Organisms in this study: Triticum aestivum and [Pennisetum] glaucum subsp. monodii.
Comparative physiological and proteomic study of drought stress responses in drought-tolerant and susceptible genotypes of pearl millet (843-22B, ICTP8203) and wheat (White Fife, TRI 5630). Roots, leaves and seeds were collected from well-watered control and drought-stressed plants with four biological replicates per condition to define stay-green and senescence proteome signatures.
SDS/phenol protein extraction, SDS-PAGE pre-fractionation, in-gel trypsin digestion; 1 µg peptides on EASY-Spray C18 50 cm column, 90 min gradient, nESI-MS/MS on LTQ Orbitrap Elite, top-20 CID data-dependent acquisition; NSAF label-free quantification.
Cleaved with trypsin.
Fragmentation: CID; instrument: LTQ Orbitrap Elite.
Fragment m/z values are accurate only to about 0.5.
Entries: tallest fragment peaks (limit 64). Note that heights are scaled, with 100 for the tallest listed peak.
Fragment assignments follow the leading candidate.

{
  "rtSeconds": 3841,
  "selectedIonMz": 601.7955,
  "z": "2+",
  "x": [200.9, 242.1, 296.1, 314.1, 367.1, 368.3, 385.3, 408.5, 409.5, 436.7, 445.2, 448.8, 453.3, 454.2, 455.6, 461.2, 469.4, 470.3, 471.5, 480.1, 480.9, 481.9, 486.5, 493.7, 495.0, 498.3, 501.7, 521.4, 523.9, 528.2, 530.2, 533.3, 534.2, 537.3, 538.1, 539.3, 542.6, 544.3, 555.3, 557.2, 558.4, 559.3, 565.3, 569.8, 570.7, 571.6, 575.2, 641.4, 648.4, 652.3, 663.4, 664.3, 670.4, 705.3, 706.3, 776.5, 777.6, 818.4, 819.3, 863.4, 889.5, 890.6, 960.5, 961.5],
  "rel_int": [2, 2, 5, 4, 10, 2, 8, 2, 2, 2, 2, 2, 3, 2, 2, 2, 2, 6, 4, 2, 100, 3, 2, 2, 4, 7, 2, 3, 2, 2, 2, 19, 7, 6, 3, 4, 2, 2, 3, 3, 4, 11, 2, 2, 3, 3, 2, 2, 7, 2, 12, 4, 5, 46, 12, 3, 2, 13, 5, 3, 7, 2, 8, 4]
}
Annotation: 533.3 [y4], 648.4 [y5 +D], 705.3 [y6 +G], 818.4 [y7 +L], 889.5 [y8 +A], 445.2 [y8++], 385.3 [b4], 498.3 [b5 +L], 555.3 [b6 +G], 670.4 [b7 +D], 296.1 [b3-H2O], 367.1 [b4-H2O], 652.3 [b7-H2O], 863.4 [b9-H2O], 470.3 [a5], 534.2 [y4 13C], 706.3 [y6 13C], 819.3 [y7 13C], 890.6 [y8 13C]
Rank 1: EALALGDPNM(+15.99)R (prob. 0.99)
Modifications: oxidation on M10 | Theoretical neutral mass: 1201.5761 Da | Backbone bonds with an ion: 5 of 10 | Order not shown by the fragments: E1-L3, P8-R11